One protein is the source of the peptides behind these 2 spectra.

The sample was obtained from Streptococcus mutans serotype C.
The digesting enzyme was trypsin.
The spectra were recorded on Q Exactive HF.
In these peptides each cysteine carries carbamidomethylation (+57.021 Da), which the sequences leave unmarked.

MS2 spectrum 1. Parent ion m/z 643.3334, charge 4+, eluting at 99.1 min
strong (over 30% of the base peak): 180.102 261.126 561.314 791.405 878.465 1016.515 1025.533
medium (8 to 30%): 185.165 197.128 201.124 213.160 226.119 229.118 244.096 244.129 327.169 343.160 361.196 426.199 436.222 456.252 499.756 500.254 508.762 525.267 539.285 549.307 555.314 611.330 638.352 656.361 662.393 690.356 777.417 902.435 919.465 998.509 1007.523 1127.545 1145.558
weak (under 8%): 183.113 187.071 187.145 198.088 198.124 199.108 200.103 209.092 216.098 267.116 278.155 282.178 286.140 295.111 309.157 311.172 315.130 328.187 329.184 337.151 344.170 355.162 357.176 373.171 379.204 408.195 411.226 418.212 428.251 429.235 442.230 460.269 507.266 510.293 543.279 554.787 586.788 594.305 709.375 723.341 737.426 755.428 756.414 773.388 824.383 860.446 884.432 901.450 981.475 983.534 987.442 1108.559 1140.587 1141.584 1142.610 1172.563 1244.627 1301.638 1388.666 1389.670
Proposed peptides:
- VLDGAVTVLDAQSGVEPQTETVWR | almost certain
Peak identities: y2 = 361.196; y3 = 460.269; y4 = 561.314; y5 = 690.356; y6 = 791.405; y7 = 919.465; y8 = 1016.515; y8++ = 508.762; y9 = 1145.558; y10 = 1244.627; y11 = 1301.638; b2 = 213.160; b3 = 328.187; b6 = 555.314; b7 = 656.361; b8 = 755.428; b10 = 983.534; y2-NH3 = 344.170; y6-H2O = 773.388; y7-H2O = 901.450; y7-NH3 = 902.435; y8-H2O = 998.509; y8-H2O++ = 499.756; y9-H2O = 1127.545; b7-H2O = 638.352; b8-H2O = 737.426; a2 = 185.165; int SGV-H2O = 226.119; int SGV = 244.129; int LDG = 286.140; int PQT-H2O = 309.157; int DAQ = 315.130; int PQT = 327.169; int GAVT = 329.184; int EPQ-H2O = 337.151; int DGAV = 343.160; int EPQ = 355.162; int LDGA = 357.176; int SGVE = 373.171; int TVLD = 429.235; y8-H2O++ iso1 = 500.254

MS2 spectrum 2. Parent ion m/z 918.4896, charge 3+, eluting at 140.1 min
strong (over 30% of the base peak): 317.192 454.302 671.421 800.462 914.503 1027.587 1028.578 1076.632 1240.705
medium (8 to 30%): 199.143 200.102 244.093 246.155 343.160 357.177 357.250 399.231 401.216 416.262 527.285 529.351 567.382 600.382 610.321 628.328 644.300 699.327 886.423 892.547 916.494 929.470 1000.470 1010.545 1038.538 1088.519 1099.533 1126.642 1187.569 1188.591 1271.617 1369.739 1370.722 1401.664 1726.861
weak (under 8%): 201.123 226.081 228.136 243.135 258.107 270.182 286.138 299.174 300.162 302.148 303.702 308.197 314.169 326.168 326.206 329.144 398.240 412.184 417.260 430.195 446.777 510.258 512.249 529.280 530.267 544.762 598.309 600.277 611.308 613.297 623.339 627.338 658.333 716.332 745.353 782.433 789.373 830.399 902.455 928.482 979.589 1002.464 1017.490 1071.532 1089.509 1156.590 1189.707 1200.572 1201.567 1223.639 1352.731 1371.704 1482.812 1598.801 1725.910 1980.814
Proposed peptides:
- NKGVQMMLDAVVDYLPSPLDIPPIK | almost certain
Peak identities: y3 = 357.250; y4 = 454.302; y5 = 567.382; y8 = 892.547; y8++ = 446.777; y9 = 979.589; y10 = 1076.632; y11 = 1189.707; b3 = 300.162; b4 = 399.231; b5 = 527.285; b6 = 658.333; b7 = 789.373; b8 = 902.455; b9 = 1017.490; b10 = 1088.519; b10++ = 544.762; b11 = 1187.569; b13 = 1401.664; b5-NH3 = 510.258; b9-NH3 = 1000.470; b15-H2O++ = 830.399; int DAV = 286.138; int IPP = 308.197; int VVD = 314.169; int PLD = 326.168; int PSPLDI = 623.339
Looks chimeric with: VVAQQTPGFVGADLENVLNEAALVAAR (3+, m/z 918.16): b2 = 199.143; y2 = 246.155; b3 = 270.182; y3 = 317.192; b4 = 398.240; y4 = 416.262; y6 = 600.382; y7 = 671.421; y8 = 800.462; y9 = 914.503; b9 = 928.482; y10 = 1027.587; y12 = 1240.705; y13 = 1369.739; y17 = 1725.910

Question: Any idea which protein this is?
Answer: Elongation factor G (fusA, Q8DVV4).

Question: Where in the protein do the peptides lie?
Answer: VLDGAVTVLDAQSGVEPQTETVWR (98-121), NKGVQMMLDAVVDYLPSPLDIPPIK (264-288).

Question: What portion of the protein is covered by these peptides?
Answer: 49 of 693 residues covered (7%).